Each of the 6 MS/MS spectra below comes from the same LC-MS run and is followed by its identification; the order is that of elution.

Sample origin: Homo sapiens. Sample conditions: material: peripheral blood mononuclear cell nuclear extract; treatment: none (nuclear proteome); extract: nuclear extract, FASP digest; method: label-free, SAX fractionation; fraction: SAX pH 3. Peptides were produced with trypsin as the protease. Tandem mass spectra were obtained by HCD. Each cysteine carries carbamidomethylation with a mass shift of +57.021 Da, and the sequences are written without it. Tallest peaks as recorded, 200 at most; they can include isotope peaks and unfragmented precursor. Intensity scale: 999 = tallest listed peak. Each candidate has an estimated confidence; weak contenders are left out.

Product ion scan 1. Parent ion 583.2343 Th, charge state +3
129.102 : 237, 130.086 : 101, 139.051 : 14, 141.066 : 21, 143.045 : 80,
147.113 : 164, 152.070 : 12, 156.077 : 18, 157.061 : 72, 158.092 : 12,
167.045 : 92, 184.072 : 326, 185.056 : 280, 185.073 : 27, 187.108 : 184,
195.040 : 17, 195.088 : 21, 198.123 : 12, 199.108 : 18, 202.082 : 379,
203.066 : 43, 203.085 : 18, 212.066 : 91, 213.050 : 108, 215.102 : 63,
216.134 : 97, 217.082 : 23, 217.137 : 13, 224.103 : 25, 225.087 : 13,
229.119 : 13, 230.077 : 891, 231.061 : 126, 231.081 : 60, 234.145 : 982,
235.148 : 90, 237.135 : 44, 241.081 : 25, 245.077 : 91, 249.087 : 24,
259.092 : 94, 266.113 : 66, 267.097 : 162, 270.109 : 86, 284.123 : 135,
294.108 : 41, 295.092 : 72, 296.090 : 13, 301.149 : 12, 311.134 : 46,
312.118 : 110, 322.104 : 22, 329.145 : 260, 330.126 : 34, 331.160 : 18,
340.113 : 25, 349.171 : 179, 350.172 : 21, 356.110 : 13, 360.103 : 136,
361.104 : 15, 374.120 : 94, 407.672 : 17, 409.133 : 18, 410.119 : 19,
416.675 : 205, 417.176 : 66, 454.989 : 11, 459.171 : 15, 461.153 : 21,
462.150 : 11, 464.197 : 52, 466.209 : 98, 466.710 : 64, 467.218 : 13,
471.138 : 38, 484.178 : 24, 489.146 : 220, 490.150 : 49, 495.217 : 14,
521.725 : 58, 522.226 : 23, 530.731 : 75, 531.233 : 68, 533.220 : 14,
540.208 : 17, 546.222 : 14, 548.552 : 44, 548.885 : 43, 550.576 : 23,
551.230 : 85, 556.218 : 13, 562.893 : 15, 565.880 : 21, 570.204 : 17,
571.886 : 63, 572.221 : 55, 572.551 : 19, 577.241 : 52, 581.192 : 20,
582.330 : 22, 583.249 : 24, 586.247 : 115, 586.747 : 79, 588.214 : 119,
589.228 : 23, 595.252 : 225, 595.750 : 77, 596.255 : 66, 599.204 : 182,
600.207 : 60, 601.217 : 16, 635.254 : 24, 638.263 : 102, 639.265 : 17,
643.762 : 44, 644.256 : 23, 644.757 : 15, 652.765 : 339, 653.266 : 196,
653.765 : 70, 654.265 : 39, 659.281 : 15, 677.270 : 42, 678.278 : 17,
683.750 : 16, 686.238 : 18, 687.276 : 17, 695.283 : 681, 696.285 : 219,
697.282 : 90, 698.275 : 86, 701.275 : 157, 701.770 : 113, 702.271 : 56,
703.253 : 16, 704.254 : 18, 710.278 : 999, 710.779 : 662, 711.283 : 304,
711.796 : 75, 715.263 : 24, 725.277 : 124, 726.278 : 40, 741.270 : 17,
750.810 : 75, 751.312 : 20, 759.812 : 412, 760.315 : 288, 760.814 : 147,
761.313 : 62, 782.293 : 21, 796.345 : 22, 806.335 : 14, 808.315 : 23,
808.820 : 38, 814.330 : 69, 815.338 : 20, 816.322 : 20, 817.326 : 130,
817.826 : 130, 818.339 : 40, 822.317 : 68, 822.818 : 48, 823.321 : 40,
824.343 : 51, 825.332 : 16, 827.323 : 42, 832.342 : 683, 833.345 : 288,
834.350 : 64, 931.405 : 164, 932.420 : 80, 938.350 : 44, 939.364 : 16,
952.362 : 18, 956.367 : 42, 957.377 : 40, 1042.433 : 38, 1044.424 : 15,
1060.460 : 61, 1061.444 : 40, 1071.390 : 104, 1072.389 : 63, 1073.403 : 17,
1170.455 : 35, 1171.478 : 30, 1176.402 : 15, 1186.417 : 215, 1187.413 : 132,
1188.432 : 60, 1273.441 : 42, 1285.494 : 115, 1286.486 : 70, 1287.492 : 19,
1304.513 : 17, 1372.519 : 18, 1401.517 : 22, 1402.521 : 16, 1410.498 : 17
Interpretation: NDVDDEEVHGSSDDSK
Chance of being right: 0.99
Chemical formula: C67H102N20O35
Theoretical neutral mass: 1746.6816 Da
Explained intensity: 74%
Residues the ladder does not order: none
Fragment annotation: 129.102 is y1-18, 130.086 is y1-17, 147.113 is y1, 185.056 is internal-SD-18, 187.108 is internal-DV-28, 195.088 is internal-HG, 202.082 is a2, 203.066 is internal-SD, 203.085 is a2+i, 212.066 is b2-18, 213.050 is b2-17, 215.102 is internal-DV, 216.134 is y2-18, 217.082 is internal-DE-28, 217.137 is y2-18+i, 229.119 is internal-EV, 230.077 is b2, 231.061 is internal-DD, 231.081 is b2+i, 234.145 is y2, 235.148 is y2+i, 237.135 is internal-VH, 241.081 is internal-EE-18, 245.077 is internal-DE, 259.092 is internal-EE, 301.149 is a3, 311.134 is b3-18, 312.118 is b3-17, 329.145 is b3, 331.160 is y3-18, 349.171 is y3, 350.172 is y3+i, 356.110 is internal-DEE-18, 360.103 is internal-DDE, 361.104 is internal-DDE+i, 374.120 is internal-DEE, 407.672 is y8-18^2, 416.675 is y8^2, 417.176 is y8^2+i, 459.171 is internal-VDDE, 464.197 is y4, 466.209 is y9^2, 466.710 is y9^2+i, 489.146 is internal-DDEE, 490.150 is internal-DDEE+i, 495.217 is internal-EEVH, 521.725 is y10-18^2, 522.226 is y10-18^2+i, 530.731 is y10^2, 531.233 is y10^2+i, 533.220 is y5-18, 551.230 is y5, 586.247 is y11-18^2, 586.747 is y11-18^2+i, 595.252 is y11^2, 595.750 is y11^2+i, 596.255 is y11^2+2i, 638.263 is y6, 639.265 is y6+i, 643.762 is y12-18^2, 652.765 is y12^2, 653.266 is y12^2+i, 653.765 is y12^2+2i, 654.265 is y12^2+3i, 677.270 is y7-18, 678.278 is y7-18+i, 695.283 is y7, 696.285 is y7+i, 697.282 is y7+2i, 701.275 is y13-18^2, 710.278 is y13^2, 710.779 is y13^2+i, 711.283 is y13^2+2i, 750.810 is y14-18^2, 751.312 is y14-18^2+i, 759.812 is y14^2, 760.315 is y14^2+i, 760.814 is y14^2+2i, 761.313 is y14^2+3i, 808.315 is y15-18^2, 808.820 is y15-17^2, 814.330 is y8-18, 815.338 is y8-18+i, 817.326 is y15^2, 817.826 is y15^2+i, 832.342 is y8, 833.345 is y8+i, 834.350 is y8+2i, 931.405 is y9, 1042.433 is y10-18, 1060.460 is y10, 1171.478 is y11-18, 1304.513 is y12

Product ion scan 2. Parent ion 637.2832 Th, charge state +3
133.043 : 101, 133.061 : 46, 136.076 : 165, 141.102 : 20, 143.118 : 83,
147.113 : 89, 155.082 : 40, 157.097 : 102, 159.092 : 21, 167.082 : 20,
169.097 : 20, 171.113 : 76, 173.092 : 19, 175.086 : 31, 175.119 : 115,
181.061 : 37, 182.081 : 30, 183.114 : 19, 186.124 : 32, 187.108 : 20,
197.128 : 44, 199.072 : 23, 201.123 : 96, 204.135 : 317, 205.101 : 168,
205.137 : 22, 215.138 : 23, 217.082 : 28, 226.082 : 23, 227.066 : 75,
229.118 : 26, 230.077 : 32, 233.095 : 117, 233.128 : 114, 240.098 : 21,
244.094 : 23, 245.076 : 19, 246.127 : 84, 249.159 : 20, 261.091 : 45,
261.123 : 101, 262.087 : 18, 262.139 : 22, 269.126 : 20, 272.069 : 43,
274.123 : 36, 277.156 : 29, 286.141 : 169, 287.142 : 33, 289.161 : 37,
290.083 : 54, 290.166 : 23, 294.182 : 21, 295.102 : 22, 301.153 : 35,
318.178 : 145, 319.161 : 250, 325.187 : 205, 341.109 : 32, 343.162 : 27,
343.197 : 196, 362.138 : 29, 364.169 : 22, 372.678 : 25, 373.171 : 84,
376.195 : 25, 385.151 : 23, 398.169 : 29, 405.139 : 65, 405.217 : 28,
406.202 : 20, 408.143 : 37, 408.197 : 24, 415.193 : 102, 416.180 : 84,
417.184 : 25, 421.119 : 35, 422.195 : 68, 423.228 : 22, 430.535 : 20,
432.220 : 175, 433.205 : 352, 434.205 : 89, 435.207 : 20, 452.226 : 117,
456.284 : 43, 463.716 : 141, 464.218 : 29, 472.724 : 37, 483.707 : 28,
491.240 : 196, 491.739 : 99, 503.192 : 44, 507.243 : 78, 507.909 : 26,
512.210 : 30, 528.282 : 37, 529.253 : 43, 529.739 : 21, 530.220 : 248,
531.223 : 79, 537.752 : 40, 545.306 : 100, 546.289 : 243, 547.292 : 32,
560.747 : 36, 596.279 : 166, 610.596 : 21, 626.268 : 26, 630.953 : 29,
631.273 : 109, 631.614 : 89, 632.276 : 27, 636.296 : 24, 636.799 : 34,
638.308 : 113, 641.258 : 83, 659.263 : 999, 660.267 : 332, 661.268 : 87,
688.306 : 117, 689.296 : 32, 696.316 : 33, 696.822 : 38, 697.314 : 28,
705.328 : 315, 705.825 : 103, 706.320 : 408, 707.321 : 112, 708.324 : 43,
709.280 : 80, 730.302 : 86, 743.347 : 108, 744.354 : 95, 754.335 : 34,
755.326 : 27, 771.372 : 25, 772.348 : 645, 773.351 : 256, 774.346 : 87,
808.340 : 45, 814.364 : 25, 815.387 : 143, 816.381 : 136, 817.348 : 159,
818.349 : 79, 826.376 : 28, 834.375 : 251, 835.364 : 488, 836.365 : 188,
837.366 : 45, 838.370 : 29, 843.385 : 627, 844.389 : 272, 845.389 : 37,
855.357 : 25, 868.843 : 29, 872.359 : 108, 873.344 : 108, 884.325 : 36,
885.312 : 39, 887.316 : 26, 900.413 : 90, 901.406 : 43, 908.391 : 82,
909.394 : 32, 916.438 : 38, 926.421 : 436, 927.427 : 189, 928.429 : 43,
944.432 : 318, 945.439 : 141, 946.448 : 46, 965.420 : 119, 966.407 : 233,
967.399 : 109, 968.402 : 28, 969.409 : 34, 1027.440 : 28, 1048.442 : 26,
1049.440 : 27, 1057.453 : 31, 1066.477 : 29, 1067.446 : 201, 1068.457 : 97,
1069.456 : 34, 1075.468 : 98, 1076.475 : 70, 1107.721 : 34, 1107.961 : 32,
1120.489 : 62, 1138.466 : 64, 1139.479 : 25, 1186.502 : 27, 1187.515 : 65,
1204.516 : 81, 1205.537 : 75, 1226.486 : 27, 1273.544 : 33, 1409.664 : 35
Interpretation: EREDEIATMECINN(deam)GK
Chance of being right: 0.85
Alternative assignments: EREDEIATMECIN(deam)NGK (0.15)
These differ only in where the modification sits.
Chemical formula: C75H124N22O32S2
Theoretical neutral mass: 1908.8193 Da
Explained intensity: 60%
Residues the ladder does not order: E1-E3
Fragment annotation for the leading candidate: 133.043 is immonium C(cam), 147.113 is y1, 155.082 is internal-AT-18, 173.092 is internal-AT, 186.124 is y2-18, 187.108 is y2-17, 204.135 is y2, 205.101 is internal-TM-28, 205.137 is y2+i, 217.082 is internal-ED-28, 227.066 is internal-ED-18, 230.077 is internal-NN(deam), 233.095 is internal-TM, 245.076 is internal-ED, 246.127 is internal-CI-28, 261.091 is internal-ME, 269.126 is b2-17, 274.123 is internal-CI, 301.153 is y3-18, 319.161 is y3, 343.162 is internal-INN(deam), 362.138 is internal-TME, 398.169 is b3-17, 415.193 is b3, 416.180 is y4-17, 417.184 is y4-17+i, 421.119 is internal-MEC, 422.195 is b7^2, 433.205 is y4, 434.205 is y4+i, 435.207 is y4+2i, 463.716 is b8-18^2, 464.218 is b8-18^2+i, 472.724 is b8^2, 483.707 is y8^2, 503.192 is internal-CINN(deam), 512.210 is b4-18, 530.220 is b4, 531.223 is b4+i, 546.289 is y5, 547.292 is y5+i, 560.747 is y10-18^2, 631.273 is precursor-18^3, 641.258 is b5-18, 659.263 is b5, 660.267 is b5+i, 661.268 is b5+2i, 689.296 is y6-17, 706.320 is y6, 707.321 is y6+i, 708.324 is y6+2i, 744.354 is a6, 754.335 is b6-18, 755.326 is b6-17, 772.348 is b6, 773.351 is b6+i, 815.387 is a7, 817.348 is y7-18, 818.349 is y7-18+i, 835.364 is y7, 836.365 is y7+i, 837.366 is y7+2i, 838.370 is y7+3i, 843.385 is b7, 844.389 is b7+i, 845.389 is b7+2i, 916.438 is a8, 926.421 is b8-18, 927.427 is b8-18+i, 928.429 is b8-18+2i, 944.432 is b8, 945.439 is b8+i, 946.448 is b8+2i, 966.407 is y8, 1049.440 is y9-18, 1057.453 is b9-18, 1067.446 is y9, 1068.457 is y9+i, 1069.456 is y9+2i, 1075.468 is b9, 1076.475 is b9+i, 1186.502 is b10-18, 1204.516 is b10

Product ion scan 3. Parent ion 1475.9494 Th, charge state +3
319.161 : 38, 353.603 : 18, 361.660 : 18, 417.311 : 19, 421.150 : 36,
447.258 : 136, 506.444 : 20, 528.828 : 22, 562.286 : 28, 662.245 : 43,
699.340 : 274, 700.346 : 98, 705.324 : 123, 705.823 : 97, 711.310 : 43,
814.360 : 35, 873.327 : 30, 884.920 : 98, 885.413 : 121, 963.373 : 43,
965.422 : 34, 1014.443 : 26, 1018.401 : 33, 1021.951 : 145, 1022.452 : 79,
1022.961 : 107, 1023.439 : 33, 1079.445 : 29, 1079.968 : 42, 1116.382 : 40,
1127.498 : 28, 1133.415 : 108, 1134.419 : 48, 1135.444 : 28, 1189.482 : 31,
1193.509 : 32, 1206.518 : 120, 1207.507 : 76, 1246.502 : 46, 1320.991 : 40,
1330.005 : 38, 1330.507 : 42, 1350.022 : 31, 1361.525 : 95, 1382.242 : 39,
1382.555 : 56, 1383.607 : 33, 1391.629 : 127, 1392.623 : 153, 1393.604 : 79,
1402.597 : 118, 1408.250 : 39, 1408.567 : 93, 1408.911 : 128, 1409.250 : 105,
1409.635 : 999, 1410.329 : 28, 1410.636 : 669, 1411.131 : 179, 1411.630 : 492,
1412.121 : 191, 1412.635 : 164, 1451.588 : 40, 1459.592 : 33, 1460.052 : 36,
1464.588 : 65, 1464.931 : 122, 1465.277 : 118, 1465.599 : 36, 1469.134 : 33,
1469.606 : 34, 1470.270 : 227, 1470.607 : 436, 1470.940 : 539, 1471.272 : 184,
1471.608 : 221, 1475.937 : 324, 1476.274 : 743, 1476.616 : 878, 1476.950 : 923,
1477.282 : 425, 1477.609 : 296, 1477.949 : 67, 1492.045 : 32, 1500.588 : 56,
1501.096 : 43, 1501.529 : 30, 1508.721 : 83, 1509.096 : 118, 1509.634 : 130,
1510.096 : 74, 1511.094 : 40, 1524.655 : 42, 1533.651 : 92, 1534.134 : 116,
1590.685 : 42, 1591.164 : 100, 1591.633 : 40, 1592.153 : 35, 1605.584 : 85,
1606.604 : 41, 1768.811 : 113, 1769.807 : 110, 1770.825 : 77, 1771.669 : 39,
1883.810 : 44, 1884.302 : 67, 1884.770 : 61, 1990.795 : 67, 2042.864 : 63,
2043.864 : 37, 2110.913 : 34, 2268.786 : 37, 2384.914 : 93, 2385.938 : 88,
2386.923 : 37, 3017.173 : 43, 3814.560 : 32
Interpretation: IGDTCDNNQDIDEDGHQNNLDNCPYVPNANQADHDKDGK
Chance of being right: 0.90
Chemical formula: C176H265N57O74S2
Theoretical neutral mass: 4424.8167 Da
Explained intensity: 68%
Residues the ladder does not order: I1-D6, N7-Q9, E13-D14, G15-L20, N22-C23, P24-Y25, P27-A29, N30-Q31, D37-K39
Fragment annotation: 319.161 is y3, 447.258 is y4, 562.286 is y5, 662.245 is b6, 699.340 is y6, 700.346 is y6+i, 705.324 is y13^2, 705.823 is y13^2+i, 814.360 is y7, 884.920 is y16^2, 885.413 is y8, 1018.401 is b9, 1021.951 is y18^2, 1022.452 is y18^2+i, 1022.961 is y18^2+2i, 1079.445 is y19^2, 1116.382 is b10-17, 1127.498 is y10, 1133.415 is b10, 1134.419 is b10+i, 1246.502 is b11, 1320.991 is b23-17^2, 1361.525 is b12, 1391.629 is y13-18, 1392.623 is y13-17, 1402.597 is y25-17^2, 1409.635 is y13, 1410.636 is y13+i, 1411.630 is y13+2i, 1412.635 is y13+3i, 1459.592 is b25^2, 1470.270 is precursor-17^3, 1470.607 is precursor-17^3+i, 1470.940 is precursor-17^3+2i, 1471.272 is precursor-17^3+3i, 1475.937 is precursor^3, 1476.274 is precursor^3+i, 1476.616 is precursor^3+2i, 1476.950 is precursor^3+3i, 1500.588 is b26-17^2, 1501.096 is b26-17^2+i, 1508.721 is y14, 1509.096 is b26^2, 1524.655 is y27-17^2, 1590.685 is y28^2, 1605.584 is b14, 1768.811 is y16, 1769.807 is y16+i, 1770.825 is y16+2i, 2042.864 is y18, 2043.864 is y18+i, 3017.173 is b26

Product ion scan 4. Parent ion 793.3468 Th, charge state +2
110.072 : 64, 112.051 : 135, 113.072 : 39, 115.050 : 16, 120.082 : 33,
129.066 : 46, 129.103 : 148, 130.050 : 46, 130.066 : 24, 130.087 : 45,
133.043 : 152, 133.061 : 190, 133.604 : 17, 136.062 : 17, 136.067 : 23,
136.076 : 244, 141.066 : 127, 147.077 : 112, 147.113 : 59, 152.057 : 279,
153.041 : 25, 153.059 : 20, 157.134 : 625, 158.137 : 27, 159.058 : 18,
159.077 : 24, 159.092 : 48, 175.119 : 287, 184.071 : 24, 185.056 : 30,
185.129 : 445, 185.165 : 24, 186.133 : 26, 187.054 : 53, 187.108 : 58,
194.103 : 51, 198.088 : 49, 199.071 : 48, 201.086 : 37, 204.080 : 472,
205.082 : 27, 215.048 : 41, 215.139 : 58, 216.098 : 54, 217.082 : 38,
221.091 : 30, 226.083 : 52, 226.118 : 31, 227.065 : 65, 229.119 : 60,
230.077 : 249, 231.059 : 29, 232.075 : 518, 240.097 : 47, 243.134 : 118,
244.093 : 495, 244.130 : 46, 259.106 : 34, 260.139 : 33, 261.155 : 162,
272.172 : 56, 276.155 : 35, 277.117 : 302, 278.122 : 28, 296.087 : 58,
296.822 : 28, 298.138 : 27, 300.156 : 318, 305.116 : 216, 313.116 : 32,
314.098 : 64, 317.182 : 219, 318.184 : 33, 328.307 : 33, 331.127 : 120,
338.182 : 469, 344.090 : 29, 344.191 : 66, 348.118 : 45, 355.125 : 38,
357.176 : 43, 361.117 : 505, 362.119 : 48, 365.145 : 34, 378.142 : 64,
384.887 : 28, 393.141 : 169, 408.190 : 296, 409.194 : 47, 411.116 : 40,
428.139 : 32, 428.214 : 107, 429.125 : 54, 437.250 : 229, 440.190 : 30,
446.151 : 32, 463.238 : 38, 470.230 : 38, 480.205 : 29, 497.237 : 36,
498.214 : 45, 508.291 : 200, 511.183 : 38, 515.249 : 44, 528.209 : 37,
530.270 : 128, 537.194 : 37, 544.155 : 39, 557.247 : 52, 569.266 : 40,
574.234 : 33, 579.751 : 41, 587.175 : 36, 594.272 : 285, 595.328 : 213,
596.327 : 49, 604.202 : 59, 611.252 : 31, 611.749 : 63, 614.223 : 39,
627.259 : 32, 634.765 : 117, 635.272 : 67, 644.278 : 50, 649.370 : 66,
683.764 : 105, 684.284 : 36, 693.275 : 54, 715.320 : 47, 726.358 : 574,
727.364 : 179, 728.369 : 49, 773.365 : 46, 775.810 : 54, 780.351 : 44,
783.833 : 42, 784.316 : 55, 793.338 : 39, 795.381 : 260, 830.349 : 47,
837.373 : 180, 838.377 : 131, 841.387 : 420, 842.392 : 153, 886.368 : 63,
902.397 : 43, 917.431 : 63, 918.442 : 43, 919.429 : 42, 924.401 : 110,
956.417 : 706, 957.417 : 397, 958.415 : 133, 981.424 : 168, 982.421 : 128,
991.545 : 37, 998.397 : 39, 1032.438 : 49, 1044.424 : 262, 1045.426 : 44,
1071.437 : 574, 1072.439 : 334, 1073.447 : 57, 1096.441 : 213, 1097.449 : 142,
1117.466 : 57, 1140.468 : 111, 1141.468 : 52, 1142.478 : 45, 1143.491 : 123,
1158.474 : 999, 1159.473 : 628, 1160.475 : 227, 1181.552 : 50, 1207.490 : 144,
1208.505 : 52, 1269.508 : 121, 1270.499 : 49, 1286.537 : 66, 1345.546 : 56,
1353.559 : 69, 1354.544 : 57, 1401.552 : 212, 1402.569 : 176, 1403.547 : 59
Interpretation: ALDQSDN(deam)DMSAVYR
Chance of being right: 0.99
Chemical formula: C64H100N18O27S
Theoretical neutral mass: 1584.6726 Da
Explained intensity: 49%
Residues the ladder does not order: A1-L2
Fragment annotation: 136.076 is immonium Y, 141.066 is internal-SA-18, 157.134 is a2, 158.137 is a2+i, 159.077 is internal-SA, 175.119 is y1, 185.129 is b2, 186.133 is b2+i, 198.088 is internal-QS-18, 216.098 is internal-QS, 229.119 is internal-LD, 231.059 is internal-DN(deam), 244.093 is internal-DQ, 300.156 is b3, 313.116 is internal-DQS-18, 331.127 is internal-DQS, 338.182 is y2, 357.176 is internal-LDQ, 428.214 is b4, 437.250 is y3, 446.151 is internal-DQSD, 497.237 is b5-18, 498.214 is b5-17, 508.291 is y4, 515.249 is b5, 595.328 is y5, 596.327 is y5+i, 634.765 is y11-18^2, 635.272 is y11-18^2+i, 726.358 is y6, 727.364 is y6+i, 728.369 is y6+2i, 841.387 is y7, 842.392 is y7+i, 956.417 is y8, 957.417 is y8+i, 958.415 is y8+2i, 1071.437 is y9, 1072.439 is y9+i, 1073.447 is y9+2i, 1140.468 is y10-18, 1141.468 is y10-18+i, 1142.478 is y10-18+2i, 1158.474 is y10, 1159.473 is y10+i, 1160.475 is y10+2i, 1269.508 is y11-17, 1286.537 is y11, 1401.552 is y12

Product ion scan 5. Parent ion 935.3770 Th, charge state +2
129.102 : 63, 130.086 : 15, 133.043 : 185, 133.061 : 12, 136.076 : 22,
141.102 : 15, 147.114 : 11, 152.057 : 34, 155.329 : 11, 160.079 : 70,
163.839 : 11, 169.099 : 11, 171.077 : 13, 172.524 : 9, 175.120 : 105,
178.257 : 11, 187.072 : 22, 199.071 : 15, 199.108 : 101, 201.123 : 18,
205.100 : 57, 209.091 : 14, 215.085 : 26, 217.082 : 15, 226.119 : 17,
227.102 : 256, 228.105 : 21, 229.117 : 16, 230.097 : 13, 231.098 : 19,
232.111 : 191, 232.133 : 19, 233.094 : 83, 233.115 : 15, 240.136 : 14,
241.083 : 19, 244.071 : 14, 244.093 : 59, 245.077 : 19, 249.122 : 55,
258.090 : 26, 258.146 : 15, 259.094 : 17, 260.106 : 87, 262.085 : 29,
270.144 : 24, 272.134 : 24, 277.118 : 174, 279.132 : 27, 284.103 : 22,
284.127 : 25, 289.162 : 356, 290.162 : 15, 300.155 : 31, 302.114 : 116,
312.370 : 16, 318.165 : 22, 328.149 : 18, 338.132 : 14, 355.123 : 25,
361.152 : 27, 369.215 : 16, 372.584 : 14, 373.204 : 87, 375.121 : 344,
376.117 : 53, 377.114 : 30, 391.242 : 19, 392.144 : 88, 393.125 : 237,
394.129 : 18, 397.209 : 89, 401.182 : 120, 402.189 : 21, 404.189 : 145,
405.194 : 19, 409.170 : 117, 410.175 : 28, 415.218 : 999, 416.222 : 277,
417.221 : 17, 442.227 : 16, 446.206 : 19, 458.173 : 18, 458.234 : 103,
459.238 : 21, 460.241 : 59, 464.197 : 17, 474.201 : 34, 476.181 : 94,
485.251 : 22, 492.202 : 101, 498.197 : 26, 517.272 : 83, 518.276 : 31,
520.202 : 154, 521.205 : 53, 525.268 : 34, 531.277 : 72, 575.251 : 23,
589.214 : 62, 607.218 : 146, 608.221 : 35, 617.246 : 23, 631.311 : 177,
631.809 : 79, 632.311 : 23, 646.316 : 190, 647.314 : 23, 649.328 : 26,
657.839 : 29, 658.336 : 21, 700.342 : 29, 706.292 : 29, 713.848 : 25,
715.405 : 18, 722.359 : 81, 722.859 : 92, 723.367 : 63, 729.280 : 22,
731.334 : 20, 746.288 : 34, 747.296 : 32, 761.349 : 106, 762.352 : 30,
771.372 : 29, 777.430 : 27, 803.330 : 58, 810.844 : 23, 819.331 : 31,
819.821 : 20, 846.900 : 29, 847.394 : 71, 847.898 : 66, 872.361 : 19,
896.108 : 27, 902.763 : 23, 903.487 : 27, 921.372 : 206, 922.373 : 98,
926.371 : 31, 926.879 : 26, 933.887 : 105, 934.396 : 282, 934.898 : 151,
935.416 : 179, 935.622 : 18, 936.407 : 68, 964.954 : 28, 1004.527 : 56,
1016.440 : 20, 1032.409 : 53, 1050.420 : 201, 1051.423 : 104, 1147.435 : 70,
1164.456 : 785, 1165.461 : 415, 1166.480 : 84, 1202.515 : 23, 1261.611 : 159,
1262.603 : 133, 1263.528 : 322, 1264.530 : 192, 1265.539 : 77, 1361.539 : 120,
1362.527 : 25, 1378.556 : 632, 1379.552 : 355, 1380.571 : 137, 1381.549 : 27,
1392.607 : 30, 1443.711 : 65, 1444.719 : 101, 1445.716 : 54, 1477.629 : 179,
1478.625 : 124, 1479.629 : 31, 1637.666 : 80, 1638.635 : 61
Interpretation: MTCVDVNECDELN(deam)NR
Chance of being right: 0.99
Chemical formula: C71H116N22O31S3
Theoretical neutral mass: 1868.7339 Da
Explained intensity: 50%
Residues the ladder does not order: M1-T2
Fragment annotation: 133.043 is immonium C(cam), 175.120 is y1, 201.123 is internal-LN(deam)-28, 205.100 is a2, 215.085 is b2-18, 217.082 is internal-DE-28, 229.117 is internal-LN(deam), 232.111 is internal-CV-28, 233.094 is b2, 233.115 is internal-CV-28+i, 244.093 is internal-NE, 245.077 is internal-DE, 260.106 is internal-CV, 262.085 is internal-TC, 272.134 is y2-17, 289.162 is y2, 361.152 is internal-TCV, 375.121 is b3-18, 393.125 is b3, 394.129 is b3+i, 404.189 is y3, 405.194 is y3+i, 464.197 is a4, 474.201 is internal-CVDV, 476.181 is internal-TCVD, 492.202 is b4, 517.272 is y4, 518.276 is y4+i, 589.214 is b5-18, 607.218 is b5, 608.221 is b5+i, 646.316 is y5, 647.314 is y5+i, 706.292 is b6, 761.349 is y6, 762.352 is y6+i, 819.331 is y13^2, 921.372 is y7, 922.373 is y7+i, 926.371 is precursor-18^2, 926.879 is precursor-18^2+i, 1032.409 is y8-18, 1050.420 is y8, 1051.423 is y8+i, 1147.435 is y9-17, 1164.456 is y9, 1165.461 is y9+i, 1263.528 is y10, 1264.530 is y10+i, 1265.539 is y10+2i, 1361.539 is y11-17, 1378.556 is y11, 1379.552 is y11+i, 1477.629 is y12, 1478.625 is y12+i, 1479.629 is y12+2i, 1637.666 is y13

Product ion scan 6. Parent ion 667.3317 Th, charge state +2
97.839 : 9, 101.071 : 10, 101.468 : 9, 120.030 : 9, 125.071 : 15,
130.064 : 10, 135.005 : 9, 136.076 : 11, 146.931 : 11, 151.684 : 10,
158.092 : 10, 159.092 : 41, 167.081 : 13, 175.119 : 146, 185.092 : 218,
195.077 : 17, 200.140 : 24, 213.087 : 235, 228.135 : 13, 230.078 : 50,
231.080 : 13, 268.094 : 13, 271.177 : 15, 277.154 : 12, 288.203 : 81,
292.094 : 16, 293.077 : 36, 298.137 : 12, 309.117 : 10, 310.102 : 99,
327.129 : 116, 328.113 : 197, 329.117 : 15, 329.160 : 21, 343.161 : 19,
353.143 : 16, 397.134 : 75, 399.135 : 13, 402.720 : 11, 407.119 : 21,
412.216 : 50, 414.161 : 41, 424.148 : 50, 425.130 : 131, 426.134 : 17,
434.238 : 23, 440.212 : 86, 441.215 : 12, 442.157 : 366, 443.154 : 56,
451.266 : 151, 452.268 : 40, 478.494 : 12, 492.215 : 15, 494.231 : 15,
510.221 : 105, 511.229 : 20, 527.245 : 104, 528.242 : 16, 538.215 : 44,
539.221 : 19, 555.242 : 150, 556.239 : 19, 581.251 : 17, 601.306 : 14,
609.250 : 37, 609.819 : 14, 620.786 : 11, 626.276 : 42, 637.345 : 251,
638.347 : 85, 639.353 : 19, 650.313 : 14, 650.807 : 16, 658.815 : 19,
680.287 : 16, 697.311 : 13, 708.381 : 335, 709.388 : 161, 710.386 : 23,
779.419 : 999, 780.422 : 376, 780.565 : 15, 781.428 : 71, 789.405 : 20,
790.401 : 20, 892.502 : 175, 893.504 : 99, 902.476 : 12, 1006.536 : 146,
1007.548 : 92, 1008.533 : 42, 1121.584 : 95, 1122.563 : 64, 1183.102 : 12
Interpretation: DPDNIAAWYLR
Chance of being right: 0.99
Chemical formula: C61H88N16O18
Theoretical neutral mass: 1332.6463 Da
Explained intensity: 87%
Residues the ladder does not order: none
Fragment annotation: 136.076 is immonium Y, 158.092 is y1-17, 159.092 is immonium W, 175.119 is y1, 185.092 is a2, 195.077 is b2-18, 200.140 is internal-NI-28, 213.087 is b2, 228.135 is internal-NI, 230.078 is internal-DN, 231.080 is internal-DN+i, 271.177 is y2-17, 277.154 is internal-YL, 288.203 is y2, 310.102 is b3-18, 327.129 is internal-PDN, 328.113 is b3, 329.117 is b3+i, 329.160 is internal-AAW, 343.161 is internal-DNI, 414.161 is a4, 424.148 is b4-18, 425.130 is b4-17, 426.134 is b4-17+i, 434.238 is y3-17, 440.212 is internal-PDNI, 441.215 is internal-PDNI+i, 442.157 is b4, 451.266 is y3, 452.268 is y3+i, 527.245 is a5, 538.215 is b5-17, 539.221 is b5-17+i, 555.242 is b5, 601.306 is y10-17^2, 609.250 is b6-17, 609.819 is y10^2, 626.276 is b6, 637.345 is y4, 638.347 is y4+i, 639.353 is y4+2i, 658.815 is precursor-17^2, 680.287 is b7-17, 697.311 is b7, 708.381 is y5, 709.388 is y5+i, 710.386 is y5+2i, 779.419 is y6, 780.422 is y6+i, 781.428 is y6+2i, 892.502 is y7, 893.504 is y7+i, 1006.536 is y8, 1007.548 is y8+i, 1121.584 is y9